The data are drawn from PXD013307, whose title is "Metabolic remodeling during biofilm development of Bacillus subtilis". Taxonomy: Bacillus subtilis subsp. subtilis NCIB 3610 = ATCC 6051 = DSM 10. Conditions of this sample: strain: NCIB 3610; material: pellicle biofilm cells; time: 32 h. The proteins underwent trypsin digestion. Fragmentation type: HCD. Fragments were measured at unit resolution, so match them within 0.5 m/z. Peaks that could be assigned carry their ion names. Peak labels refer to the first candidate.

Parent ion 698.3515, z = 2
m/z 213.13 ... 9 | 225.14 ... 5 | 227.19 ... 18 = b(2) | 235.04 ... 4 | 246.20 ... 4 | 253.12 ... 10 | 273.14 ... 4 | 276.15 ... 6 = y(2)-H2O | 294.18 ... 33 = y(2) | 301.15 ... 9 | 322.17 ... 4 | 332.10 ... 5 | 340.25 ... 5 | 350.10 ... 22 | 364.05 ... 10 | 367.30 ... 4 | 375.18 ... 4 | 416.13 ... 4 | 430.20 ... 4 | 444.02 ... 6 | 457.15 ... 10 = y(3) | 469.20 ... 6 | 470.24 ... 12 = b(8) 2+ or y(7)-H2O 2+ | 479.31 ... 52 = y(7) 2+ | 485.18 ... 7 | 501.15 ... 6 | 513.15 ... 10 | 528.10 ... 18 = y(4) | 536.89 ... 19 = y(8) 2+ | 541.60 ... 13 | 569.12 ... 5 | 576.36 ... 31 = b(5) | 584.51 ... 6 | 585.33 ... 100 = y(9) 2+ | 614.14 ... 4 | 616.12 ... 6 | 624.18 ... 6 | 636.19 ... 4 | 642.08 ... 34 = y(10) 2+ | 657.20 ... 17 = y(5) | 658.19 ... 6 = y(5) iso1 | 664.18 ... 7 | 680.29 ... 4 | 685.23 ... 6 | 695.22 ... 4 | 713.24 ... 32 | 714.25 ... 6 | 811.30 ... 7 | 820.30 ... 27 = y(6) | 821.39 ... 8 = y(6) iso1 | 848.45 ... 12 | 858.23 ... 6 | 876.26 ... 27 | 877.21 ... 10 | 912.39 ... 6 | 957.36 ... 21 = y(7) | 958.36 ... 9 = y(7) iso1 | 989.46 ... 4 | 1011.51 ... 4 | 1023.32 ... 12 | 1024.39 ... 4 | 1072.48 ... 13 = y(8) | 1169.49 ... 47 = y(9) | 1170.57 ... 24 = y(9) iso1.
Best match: ILPDHYEAYFK
Confidence in the match: 99%
Mods: none
Molecular formula: C68H94N14O18
Theoretical neutral mass: 1394.6871 Da
Intensity explained: 60%
Bond coverage: 9 of 10
Organism: Bacillus subtilis
Neutral mass: 1394.688 Da